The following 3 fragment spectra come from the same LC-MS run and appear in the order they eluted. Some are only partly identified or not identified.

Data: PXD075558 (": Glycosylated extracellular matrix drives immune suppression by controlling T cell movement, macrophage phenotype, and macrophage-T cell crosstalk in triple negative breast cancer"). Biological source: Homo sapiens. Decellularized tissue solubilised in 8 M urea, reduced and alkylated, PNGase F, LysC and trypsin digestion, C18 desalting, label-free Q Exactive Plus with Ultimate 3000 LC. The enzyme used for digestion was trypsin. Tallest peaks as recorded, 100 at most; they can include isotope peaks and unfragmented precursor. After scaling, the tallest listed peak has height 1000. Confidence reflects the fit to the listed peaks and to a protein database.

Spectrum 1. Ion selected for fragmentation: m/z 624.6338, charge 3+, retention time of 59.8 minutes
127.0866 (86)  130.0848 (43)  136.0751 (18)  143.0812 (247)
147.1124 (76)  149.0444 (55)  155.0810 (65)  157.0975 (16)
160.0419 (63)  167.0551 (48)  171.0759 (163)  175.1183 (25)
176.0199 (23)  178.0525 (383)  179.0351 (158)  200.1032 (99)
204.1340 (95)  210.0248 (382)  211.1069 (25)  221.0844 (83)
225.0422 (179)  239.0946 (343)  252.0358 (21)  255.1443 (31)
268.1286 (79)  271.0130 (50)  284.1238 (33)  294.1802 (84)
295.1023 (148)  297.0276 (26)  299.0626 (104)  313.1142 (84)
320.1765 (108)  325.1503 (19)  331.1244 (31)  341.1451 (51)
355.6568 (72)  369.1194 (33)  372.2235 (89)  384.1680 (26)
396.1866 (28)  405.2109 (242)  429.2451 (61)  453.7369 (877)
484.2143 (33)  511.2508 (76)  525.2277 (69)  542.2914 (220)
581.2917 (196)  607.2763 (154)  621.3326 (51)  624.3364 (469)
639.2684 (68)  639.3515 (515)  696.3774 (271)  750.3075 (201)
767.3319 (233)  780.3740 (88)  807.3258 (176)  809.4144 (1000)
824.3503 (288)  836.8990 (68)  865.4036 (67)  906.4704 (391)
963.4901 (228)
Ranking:
1) VGPP(ox)GSNGNP(ox)GPP(ox)GPPGPSGK (70%)
Peaks accounted for:
- 809.4144: y9
- 453.7369: y10^2
- 639.3515: y7
- 906.4704: y10
- 143.0812: int(P(ox)G-CO)
- 405.2109: y9^2
- 963.4901: y11
- 542.2914: y6
- 171.0759: int(P(ox)G)
- 320.1765: y7^2
- 204.1340: y2
- 127.0866: int(GP-CO)
- 268.1286: int(GPP(ox))
- 511.2508: b6
- 147.1124: y1
- 155.0810: int(GP)
- 621.3326: y7-H2O
- 130.0848: y1-NH3
- 396.1866: int(PGPSG)
- 211.1069: int(PP(ox))
- 325.1503: int(GPP(ox)G)
- 157.0975: b2

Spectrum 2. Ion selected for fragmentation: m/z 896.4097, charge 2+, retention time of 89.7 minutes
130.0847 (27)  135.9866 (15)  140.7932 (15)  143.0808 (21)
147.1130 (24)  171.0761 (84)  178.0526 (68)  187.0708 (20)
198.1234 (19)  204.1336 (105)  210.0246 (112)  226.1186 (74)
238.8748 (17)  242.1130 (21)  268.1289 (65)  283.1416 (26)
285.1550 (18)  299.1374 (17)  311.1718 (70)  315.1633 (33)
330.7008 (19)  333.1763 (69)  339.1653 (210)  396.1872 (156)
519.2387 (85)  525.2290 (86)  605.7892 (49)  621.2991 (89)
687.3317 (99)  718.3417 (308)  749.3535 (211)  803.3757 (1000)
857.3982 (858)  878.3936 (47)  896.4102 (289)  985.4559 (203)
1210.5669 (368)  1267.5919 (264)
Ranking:
1) GEP(ox)GPAGPQGAP(ox)GPAGEEGK (75%)
Peaks accounted for:
- 803.3757: y18^2
- 857.3982: y9
- 1210.5669: y13
- 718.3417: y16^2
- 896.4102: precursor^2
- 1267.5919: y14
- 339.1653: int(P(ox)GPA)
- 985.4559: y11
- 396.1872: int(P(ox)GPAG)
- 204.1336: y2
- 687.3317: y7
- 525.2290: b6
- 519.2387: y5
- 171.0761: int(P(ox)G)
- 226.1186: int(PQ)
- 333.1763: y3
- 268.1289: int(P(ox)GP)
- 605.7892: y13^2
- 315.1633: y3-H2O
- 130.0847: y1-NH3
- 283.1416: int(GPQ)
- 147.1130: y1
- 143.0808: int(P(ox)G-CO)
- 242.1130: int(GAP(ox))
- 187.0708: b2
- 198.1234: int(PQ-CO)

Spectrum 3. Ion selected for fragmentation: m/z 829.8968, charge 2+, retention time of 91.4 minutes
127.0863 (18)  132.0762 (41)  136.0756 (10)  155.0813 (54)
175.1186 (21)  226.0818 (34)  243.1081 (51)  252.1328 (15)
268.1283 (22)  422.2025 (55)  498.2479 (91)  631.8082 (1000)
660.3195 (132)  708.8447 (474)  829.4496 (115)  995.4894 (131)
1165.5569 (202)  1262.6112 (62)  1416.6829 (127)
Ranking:
1) NQPGPP(ox)GPP(ox)GPP(ox)GSAGAR (30%)
Peaks accounted for:
- 631.8082: y14^2
- 708.8447: y16^2
- 1165.5569: y13
- 660.3195: y15^2
- 995.4894: y11
- 1416.6829: y16
- 498.2479: y11^2
- 1262.6112: y14
- 422.2025: int(PGPP(ox)G)
- 155.0813: int(PG)
- 243.1081: b2
- 226.0818: b2-NH3
- 268.1283: int(GPP(ox))
- 175.1186: y1
- 127.0863: int(PG-CO)
- 252.1328: int(PGP)